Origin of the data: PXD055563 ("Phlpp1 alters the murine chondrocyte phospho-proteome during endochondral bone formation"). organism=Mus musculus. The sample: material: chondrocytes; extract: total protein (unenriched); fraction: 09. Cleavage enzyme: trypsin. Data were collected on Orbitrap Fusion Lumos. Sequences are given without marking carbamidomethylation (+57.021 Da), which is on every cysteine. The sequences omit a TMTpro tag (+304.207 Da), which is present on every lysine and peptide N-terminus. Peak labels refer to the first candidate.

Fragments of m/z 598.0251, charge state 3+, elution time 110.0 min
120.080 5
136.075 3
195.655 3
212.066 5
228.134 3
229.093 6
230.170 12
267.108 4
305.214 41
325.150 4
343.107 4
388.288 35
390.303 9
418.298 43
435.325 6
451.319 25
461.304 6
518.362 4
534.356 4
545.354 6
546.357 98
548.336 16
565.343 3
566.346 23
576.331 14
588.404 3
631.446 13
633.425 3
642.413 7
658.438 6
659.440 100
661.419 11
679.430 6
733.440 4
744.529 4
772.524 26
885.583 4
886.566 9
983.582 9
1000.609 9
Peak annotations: no assignments
First choice: no peptide assigned
Measured neutral mass: 1791.053 Da